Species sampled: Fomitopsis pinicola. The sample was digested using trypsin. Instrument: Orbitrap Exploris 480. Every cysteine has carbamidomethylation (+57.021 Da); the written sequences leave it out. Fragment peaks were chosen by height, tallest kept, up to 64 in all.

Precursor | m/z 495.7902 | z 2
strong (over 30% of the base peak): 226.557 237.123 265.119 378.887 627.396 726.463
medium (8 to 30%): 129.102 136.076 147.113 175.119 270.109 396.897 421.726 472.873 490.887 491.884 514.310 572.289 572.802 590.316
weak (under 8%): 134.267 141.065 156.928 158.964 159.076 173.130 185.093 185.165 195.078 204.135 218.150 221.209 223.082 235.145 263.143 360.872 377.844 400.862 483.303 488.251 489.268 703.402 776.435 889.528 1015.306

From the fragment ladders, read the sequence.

The uncharged mass of the precursor at m/z 495.7902 (2+) is 989.566 Da.

y ions in order from the C-terminus, measured from water plus a proton (19.018):
y1 147.113: +128.095 = K
y? 514.310: +367.197 = an open gap
y? 627.396: +113.086 = L/I
y? 726.463: +99.067 = V
y? 889.528: +163.065 = Y
From the last y ion to the whole peptide (MH+): 101.05 = T

Reading, N- to C-terminus: TYVL{367.197}K (unresolved stretches are given as masses). Leu and Ile weigh the same, so both are written L.

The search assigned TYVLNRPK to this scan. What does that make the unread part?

367.197: NRP, 367.197 by calculation
Total: 989.566 Da calculated, 989.566 Da from the precursor.

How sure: 0.99
Fragment ions:
| m/z | ion |
|---|---|
| 129.10 | y1-H2O |
| 136.08 | imm(Y) |
| 147.11 | y1 |
| 237.12 | a2 |
| 265.12 | b2 |
| 483.30 | int. VLNR |
| 514.31 | y4 |
| 627.40 | y5 |
| 726.46 | y6 |
| 889.53 | y7 |